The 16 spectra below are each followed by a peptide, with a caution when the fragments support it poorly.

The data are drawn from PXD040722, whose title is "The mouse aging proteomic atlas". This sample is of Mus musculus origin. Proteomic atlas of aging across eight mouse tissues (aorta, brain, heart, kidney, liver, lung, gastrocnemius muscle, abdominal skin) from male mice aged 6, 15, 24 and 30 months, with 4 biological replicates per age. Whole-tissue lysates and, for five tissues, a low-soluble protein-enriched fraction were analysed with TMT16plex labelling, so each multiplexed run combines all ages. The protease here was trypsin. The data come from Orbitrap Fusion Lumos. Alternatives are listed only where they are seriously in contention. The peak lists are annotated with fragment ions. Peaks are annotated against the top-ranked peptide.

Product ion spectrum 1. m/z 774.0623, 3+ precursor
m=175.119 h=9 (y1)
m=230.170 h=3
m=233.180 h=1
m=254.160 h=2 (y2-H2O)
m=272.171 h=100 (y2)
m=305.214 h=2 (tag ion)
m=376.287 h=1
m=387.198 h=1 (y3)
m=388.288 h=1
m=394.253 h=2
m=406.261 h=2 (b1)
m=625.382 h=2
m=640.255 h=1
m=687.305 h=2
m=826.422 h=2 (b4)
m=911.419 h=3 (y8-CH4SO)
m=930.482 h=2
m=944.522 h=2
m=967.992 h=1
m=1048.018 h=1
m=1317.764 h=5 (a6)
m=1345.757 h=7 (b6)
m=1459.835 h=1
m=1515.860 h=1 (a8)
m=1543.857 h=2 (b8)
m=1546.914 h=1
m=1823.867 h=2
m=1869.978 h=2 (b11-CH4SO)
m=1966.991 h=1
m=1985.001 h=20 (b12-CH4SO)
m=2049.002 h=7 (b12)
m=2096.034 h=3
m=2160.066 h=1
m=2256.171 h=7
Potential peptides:
1. [+304.2071]-TTTW[+31.9898]SK[+304.2071]PTM[+15.9949]QDDPR 75%

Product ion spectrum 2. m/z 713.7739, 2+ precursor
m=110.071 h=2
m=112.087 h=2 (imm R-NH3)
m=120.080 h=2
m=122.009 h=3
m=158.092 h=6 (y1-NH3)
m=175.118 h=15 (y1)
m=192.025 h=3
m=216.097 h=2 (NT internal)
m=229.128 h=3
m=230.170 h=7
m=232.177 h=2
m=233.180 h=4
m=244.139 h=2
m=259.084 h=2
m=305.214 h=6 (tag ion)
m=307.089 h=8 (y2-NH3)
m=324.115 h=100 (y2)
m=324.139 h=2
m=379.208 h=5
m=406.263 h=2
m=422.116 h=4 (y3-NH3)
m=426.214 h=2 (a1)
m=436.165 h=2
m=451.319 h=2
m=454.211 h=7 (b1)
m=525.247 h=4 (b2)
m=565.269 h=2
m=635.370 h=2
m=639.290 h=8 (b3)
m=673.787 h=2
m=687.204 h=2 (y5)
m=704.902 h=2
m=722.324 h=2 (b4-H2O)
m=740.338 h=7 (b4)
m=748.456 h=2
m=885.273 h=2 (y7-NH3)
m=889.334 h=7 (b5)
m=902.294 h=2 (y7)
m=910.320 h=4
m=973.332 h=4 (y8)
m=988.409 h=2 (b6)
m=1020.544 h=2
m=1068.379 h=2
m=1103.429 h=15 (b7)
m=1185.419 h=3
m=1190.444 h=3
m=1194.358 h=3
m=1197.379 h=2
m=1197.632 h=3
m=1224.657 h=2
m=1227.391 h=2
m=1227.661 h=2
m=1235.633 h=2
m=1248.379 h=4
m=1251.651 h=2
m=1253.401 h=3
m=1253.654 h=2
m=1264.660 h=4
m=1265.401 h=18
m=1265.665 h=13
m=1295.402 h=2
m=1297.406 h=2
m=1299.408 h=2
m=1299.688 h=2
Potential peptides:
1. [+304.2071]-C[+45.9877]ANTC[+45.9877]VDC[+45.9877]R 90%
Protein: Four and a half LIM domains protein 1 (Fhl1, P97447)

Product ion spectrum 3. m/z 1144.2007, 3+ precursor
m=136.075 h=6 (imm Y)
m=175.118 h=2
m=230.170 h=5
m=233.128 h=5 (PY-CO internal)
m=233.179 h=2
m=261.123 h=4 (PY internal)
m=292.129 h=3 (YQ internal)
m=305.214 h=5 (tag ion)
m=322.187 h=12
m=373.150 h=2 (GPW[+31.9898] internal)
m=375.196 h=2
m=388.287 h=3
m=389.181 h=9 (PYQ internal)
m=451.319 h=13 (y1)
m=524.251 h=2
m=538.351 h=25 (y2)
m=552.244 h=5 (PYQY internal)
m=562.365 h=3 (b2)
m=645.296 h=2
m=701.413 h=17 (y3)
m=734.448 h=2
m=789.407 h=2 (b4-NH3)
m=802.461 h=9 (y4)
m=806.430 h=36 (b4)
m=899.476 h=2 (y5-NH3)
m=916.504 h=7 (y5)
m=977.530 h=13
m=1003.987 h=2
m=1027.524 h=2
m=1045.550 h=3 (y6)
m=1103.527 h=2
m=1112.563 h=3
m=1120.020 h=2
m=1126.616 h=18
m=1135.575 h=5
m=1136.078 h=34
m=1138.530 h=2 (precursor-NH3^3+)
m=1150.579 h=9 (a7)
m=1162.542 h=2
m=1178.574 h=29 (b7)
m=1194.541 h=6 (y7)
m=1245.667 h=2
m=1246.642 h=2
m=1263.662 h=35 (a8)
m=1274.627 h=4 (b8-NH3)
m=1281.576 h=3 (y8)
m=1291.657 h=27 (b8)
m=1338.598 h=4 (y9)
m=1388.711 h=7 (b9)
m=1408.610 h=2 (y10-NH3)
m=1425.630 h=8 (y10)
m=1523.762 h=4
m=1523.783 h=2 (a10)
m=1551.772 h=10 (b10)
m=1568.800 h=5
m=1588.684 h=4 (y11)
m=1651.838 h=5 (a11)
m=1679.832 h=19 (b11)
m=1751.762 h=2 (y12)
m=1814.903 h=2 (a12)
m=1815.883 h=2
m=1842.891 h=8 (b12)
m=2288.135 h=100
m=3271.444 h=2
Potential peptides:
1. [+304.2071]-TREDGPW[+31.9898]IPYQYYSGSC[+45.9877]ENTYSK[+304.2071] 40%

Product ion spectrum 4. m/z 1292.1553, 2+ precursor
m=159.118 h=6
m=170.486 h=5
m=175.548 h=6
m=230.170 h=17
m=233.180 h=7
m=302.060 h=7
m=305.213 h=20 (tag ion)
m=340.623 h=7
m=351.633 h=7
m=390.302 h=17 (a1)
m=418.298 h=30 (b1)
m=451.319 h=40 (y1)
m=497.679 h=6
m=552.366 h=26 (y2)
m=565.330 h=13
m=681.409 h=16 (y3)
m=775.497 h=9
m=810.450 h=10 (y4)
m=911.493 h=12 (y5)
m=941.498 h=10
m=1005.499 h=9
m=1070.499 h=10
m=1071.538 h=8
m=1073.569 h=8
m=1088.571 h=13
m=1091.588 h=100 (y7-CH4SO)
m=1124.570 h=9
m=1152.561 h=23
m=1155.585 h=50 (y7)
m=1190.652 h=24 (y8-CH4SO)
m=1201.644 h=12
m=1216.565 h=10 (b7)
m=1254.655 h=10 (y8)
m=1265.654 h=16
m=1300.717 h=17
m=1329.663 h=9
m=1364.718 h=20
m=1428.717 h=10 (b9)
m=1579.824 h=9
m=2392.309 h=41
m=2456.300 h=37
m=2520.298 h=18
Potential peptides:
1. [+304.2071]-LMM[+31.9898]NNEFIVPM[+15.9949]TEETK[+304.2071] 50%
2. [+304.2071]-LM[+31.9898]MNNEFIVPM[+15.9949]TEETK[+304.2071] 30%
3. [+304.2071]-LM[+31.9898]MNNEFIVP[+15.9949]MTEETK[+304.2071] 10%
The fragments leave the site open.
Protein: Ryanodine receptor 2 (Ryr2, E9Q401)

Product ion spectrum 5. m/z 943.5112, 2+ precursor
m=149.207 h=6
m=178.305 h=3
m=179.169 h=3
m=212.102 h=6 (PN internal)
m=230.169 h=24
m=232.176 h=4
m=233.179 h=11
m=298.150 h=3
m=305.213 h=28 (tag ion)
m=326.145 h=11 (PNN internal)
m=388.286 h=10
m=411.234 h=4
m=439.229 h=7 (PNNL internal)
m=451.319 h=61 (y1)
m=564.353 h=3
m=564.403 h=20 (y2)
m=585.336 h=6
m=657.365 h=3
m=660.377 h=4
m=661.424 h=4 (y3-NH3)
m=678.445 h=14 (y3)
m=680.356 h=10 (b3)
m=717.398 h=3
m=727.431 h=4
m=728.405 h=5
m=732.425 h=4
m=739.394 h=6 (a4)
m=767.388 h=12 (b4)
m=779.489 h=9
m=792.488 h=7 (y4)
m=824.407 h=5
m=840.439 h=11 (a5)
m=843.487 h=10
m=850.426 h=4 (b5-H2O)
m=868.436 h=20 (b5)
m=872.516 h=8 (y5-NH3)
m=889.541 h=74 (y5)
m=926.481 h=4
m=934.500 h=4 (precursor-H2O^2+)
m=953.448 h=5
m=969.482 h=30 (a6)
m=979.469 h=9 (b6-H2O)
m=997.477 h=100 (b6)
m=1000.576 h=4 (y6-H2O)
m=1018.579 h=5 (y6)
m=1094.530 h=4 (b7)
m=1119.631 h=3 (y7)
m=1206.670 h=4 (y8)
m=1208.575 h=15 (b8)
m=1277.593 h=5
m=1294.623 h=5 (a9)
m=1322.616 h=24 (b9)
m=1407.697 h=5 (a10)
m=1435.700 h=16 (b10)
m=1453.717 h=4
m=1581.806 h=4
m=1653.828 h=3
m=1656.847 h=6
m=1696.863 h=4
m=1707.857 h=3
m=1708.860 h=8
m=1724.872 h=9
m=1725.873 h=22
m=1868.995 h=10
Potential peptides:
1. [+304.2071]-Q[-17.0265]TYSTEPNNLK[+304.2071] 70%

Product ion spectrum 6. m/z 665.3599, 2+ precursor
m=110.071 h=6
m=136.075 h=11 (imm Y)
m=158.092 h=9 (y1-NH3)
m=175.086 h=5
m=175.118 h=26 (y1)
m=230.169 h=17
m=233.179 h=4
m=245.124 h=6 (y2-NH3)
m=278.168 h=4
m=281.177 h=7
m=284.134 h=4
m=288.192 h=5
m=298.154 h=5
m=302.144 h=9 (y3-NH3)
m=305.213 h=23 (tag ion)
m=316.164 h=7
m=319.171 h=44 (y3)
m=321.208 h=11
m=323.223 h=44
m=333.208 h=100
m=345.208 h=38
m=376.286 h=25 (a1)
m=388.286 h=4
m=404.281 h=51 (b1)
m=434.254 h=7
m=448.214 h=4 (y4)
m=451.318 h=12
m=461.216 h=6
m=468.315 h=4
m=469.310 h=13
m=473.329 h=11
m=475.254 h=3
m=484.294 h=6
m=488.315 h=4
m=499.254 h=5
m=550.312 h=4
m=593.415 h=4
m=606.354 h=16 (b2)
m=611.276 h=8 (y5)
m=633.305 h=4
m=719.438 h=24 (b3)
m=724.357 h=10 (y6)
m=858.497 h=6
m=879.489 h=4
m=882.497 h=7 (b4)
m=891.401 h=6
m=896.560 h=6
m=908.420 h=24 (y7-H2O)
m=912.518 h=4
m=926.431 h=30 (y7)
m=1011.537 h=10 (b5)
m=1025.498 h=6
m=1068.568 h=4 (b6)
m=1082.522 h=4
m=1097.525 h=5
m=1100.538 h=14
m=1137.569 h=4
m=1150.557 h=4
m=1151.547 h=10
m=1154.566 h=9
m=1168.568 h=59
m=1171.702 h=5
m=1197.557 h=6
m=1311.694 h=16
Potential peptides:
1. [+304.2071]-VW[+15.9949]LYEGSR 90%
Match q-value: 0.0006; Protein: Carnitine O-palmitoyltransferase 1, muscle isoform (Cpt1b, Q924X2)

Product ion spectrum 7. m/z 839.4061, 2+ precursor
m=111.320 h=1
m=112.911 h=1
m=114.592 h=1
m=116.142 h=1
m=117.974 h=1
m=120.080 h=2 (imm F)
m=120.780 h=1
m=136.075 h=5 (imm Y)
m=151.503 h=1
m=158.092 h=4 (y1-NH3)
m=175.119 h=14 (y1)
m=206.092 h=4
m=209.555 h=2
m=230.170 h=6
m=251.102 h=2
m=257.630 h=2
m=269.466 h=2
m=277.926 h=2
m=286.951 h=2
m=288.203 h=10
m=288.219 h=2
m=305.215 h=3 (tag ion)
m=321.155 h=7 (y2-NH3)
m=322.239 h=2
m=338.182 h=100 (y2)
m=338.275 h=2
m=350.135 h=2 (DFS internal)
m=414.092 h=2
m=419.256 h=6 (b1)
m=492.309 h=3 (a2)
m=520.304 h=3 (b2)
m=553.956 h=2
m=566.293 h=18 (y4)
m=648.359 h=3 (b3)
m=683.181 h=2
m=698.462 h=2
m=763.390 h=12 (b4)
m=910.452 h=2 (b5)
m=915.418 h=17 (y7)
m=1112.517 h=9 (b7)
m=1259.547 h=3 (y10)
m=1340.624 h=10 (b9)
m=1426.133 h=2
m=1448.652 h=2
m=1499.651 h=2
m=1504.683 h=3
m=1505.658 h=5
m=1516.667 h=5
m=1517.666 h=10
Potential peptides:
1. [+304.2071]-NTQDFSDIN[+0.9840]YR 99%
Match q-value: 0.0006

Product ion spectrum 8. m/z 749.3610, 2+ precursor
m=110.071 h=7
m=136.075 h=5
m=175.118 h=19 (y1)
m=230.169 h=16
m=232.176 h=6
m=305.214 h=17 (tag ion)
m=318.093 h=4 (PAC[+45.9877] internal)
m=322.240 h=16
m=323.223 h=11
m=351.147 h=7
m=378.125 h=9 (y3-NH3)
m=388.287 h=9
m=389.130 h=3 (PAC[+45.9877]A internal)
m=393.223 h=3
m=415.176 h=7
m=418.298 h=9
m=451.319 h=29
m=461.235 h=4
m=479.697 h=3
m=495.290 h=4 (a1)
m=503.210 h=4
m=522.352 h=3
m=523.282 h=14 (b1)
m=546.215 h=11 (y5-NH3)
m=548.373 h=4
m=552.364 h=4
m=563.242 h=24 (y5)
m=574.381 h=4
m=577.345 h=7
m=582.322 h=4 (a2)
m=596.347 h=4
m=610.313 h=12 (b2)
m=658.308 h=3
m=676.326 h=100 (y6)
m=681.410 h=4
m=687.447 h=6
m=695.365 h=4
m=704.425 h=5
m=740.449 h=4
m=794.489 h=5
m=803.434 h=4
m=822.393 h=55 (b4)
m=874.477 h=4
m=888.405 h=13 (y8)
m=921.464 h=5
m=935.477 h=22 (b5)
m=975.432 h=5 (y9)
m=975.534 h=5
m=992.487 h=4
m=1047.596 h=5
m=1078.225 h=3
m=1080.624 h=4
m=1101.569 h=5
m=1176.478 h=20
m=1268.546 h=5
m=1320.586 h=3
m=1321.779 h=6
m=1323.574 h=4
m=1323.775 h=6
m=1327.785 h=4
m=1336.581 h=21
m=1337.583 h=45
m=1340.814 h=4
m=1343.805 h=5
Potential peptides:
1. [+304.2071]-W[+31.9898]SPDIPAC[+45.9877]AR 40%

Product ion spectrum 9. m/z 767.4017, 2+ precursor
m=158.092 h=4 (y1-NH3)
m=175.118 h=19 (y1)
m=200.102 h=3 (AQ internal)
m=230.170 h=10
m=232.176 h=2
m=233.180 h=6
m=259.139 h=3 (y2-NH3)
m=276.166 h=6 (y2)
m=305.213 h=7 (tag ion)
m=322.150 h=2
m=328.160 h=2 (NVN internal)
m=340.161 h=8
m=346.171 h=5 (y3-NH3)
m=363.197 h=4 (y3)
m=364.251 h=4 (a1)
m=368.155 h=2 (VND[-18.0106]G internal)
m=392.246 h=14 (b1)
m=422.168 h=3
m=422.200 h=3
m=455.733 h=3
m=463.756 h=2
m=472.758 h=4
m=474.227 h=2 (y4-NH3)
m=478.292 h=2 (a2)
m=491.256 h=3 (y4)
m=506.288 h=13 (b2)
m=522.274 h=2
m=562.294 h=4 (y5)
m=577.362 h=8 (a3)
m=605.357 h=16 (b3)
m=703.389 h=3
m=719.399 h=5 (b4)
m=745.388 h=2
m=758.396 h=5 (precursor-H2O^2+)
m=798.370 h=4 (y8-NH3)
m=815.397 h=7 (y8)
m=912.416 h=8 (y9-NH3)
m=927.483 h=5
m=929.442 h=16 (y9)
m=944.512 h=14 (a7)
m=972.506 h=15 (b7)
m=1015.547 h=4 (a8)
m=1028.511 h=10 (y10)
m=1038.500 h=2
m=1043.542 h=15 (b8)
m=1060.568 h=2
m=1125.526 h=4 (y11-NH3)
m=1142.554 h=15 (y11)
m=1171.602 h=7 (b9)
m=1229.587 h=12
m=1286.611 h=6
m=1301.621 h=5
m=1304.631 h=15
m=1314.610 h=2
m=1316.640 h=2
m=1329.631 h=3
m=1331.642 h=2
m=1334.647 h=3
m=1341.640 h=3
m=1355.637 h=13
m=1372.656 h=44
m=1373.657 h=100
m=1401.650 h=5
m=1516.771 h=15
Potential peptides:
1. [+304.2071]-SNVND[-18.0106]GVAQSTR 85%
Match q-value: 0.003; Protein: Triosephosphate isomerase (Tpi1, P17751)

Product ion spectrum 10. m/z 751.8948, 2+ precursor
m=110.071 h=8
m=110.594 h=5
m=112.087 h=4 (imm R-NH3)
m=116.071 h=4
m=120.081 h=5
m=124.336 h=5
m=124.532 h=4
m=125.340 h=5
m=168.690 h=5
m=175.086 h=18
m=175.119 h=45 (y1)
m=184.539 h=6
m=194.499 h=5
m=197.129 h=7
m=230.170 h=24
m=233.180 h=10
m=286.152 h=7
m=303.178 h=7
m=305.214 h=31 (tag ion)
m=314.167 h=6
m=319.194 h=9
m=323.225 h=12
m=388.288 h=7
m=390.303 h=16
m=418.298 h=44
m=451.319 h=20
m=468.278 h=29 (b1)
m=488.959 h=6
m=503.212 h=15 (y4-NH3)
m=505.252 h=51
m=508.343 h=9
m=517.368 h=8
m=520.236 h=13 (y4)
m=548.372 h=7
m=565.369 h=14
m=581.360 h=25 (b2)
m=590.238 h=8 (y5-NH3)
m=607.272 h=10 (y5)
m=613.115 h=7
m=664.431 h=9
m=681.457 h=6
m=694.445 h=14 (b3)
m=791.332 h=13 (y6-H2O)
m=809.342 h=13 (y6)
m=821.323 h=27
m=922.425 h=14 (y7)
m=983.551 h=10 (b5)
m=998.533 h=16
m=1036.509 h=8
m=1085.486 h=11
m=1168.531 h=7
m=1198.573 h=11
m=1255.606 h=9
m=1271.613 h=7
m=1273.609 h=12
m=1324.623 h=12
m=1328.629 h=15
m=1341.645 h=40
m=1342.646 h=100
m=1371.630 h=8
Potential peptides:
1. [+304.2071]-YIIW[+15.9949]SPVC[+45.9877]R 40%

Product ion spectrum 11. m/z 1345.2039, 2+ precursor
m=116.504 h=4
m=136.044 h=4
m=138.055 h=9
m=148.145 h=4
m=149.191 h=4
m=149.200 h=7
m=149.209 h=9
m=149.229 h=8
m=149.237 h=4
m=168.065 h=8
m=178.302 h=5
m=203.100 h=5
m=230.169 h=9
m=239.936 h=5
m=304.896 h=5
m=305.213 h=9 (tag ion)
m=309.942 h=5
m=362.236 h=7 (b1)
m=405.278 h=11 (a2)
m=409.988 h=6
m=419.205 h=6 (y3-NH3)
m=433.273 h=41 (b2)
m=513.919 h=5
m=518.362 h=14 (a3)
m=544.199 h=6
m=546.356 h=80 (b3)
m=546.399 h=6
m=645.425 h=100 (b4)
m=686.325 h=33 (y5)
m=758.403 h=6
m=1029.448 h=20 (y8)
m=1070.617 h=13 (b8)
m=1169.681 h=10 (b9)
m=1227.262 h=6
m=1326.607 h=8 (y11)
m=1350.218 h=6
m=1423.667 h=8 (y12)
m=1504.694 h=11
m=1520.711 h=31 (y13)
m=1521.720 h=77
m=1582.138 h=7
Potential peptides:
1. [+304.2071]-GAIVPAQEVPPPTVPMDYSW[+3.9949]AR 40%

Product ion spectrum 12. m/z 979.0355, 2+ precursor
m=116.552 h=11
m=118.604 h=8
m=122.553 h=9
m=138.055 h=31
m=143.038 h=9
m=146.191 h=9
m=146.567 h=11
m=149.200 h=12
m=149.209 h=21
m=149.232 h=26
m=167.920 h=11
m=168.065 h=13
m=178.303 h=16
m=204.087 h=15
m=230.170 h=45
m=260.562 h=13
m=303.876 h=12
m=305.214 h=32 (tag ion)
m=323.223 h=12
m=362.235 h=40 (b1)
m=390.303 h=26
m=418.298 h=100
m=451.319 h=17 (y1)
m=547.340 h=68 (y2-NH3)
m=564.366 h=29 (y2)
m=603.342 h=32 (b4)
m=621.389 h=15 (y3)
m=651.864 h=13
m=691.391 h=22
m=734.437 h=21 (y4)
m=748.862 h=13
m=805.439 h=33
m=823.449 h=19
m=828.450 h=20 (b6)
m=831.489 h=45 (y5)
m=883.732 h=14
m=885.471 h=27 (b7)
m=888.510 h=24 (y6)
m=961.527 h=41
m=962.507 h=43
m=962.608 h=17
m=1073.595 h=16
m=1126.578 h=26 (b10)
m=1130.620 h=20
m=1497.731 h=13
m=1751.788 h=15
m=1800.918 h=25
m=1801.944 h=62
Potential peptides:
1. [+304.2071]-GPSGPQGPSGPP[+15.9949]GP[+15.9949]K[+304.2071] 75%

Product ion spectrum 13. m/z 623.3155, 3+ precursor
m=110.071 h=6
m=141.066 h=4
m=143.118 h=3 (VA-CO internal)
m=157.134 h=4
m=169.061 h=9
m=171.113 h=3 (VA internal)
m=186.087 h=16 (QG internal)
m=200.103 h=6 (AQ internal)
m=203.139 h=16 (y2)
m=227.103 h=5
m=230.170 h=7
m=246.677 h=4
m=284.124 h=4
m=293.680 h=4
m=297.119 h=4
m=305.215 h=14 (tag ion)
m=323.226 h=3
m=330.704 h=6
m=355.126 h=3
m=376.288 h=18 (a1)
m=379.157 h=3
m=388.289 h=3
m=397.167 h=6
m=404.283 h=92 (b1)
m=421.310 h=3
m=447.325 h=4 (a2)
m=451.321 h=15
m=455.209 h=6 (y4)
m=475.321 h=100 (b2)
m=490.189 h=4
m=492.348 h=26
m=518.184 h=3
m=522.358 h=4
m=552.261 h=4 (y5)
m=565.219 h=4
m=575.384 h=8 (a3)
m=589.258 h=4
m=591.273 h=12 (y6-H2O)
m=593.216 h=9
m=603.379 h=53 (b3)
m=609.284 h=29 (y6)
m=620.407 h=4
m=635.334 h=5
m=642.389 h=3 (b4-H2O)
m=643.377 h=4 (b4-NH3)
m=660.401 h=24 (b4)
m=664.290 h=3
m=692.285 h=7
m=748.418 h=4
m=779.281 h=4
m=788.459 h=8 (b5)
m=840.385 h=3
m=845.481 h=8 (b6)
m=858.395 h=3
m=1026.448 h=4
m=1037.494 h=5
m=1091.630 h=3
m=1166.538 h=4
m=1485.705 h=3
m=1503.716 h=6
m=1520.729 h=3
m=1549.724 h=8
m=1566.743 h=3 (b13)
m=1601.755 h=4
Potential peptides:
1. [+304.2071]-VAQGQGEGEVGPEVAL, carrying an aluminium ion in place of three protons (+23.958 Da) at an undetermined site 90%
Protein: NADH dehydrogenase [ubiquinone] 1 beta subcomplex subunit 7 (Ndufb7, Q9CR61)

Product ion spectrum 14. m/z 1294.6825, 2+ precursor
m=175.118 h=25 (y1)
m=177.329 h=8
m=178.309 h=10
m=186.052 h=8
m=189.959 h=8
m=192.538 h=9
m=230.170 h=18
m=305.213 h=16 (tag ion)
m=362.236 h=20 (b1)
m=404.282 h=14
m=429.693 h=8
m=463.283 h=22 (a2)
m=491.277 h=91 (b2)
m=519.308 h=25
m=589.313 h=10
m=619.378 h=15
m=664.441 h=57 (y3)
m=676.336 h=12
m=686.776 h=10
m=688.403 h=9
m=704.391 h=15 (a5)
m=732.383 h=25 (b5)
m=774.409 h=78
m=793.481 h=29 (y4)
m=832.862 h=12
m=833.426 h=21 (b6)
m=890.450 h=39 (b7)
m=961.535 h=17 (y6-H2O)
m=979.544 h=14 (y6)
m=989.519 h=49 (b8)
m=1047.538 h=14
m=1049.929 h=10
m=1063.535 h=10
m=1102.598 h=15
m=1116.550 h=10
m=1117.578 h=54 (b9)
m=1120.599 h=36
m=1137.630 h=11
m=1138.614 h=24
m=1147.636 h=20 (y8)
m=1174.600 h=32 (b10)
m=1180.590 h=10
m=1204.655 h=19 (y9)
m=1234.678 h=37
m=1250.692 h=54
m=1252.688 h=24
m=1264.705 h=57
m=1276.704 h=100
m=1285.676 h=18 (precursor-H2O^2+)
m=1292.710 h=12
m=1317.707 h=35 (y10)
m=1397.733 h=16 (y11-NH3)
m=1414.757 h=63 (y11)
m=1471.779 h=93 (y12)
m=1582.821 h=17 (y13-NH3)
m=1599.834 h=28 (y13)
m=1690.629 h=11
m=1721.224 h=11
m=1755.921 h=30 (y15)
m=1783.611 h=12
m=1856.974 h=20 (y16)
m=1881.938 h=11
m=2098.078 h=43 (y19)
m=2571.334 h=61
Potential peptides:
1. [+304.2071]-GEP[+15.9949]GATGVQGPP[+15.9949]GPAGEEGK[+304.2071]R 70%

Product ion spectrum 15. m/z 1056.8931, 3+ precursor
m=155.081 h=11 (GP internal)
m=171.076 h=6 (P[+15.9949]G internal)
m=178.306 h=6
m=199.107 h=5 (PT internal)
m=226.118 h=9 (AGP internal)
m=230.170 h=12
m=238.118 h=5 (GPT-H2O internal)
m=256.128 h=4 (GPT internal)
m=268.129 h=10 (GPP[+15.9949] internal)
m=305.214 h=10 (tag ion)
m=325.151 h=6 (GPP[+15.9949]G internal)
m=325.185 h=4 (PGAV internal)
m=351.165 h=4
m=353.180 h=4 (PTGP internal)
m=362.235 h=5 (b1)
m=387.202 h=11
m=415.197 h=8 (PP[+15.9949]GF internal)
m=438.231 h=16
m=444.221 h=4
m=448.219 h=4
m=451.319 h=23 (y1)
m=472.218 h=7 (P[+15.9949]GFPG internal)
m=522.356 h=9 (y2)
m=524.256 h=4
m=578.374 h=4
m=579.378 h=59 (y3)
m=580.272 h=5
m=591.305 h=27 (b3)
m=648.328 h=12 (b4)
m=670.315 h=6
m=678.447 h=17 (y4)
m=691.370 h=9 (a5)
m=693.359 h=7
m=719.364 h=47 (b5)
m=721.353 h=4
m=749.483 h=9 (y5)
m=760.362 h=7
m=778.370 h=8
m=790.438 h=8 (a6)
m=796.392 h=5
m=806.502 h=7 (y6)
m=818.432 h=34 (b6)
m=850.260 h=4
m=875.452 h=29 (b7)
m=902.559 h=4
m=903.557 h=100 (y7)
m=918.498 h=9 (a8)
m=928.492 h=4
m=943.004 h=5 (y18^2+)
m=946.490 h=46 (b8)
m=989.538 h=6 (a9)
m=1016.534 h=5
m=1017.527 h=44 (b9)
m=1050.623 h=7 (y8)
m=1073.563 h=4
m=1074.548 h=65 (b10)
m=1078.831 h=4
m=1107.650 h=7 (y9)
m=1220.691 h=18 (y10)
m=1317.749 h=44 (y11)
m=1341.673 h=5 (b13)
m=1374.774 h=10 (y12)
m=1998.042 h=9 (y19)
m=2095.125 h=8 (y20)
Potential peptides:
1. [+304.2071]-GNDGAVGAAGPP[+15.9949]GPTGPTGPP[+15.9949]GFPGAVGAK[+304.2071] 85%
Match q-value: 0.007; Protein: Collagen alpha-1(I) chain (Col1a1, P11087)

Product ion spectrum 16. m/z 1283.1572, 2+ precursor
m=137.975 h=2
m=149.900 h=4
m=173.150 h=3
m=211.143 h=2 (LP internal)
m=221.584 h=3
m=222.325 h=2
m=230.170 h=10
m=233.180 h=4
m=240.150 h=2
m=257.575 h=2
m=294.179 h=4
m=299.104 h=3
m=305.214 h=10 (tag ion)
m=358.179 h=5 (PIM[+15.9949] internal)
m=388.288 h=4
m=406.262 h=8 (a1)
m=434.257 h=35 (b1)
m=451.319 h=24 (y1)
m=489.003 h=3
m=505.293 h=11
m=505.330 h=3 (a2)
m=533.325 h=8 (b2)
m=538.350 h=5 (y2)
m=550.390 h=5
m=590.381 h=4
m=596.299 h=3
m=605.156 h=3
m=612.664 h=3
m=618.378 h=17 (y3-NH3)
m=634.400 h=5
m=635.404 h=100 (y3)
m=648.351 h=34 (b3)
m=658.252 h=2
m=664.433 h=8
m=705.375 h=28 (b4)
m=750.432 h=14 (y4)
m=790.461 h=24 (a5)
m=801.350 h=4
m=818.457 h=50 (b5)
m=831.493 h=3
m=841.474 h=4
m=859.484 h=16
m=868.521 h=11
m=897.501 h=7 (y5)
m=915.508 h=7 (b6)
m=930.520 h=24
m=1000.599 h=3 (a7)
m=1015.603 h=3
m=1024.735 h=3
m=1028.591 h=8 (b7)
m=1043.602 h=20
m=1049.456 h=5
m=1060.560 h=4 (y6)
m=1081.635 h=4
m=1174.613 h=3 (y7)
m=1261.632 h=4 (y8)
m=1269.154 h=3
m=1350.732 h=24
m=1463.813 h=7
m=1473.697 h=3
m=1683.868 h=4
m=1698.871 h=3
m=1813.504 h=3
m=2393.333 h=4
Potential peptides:
1. [+304.2071]-EVN[+0.9840]GLPIM[+15.9949]ESNYFDPSK[+304.2071] 99%
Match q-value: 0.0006; Protein: NADH dehydrogenase [ubiquinone] 1 beta subcomplex subunit 11, mitochondrial (Ndufb11, O09111)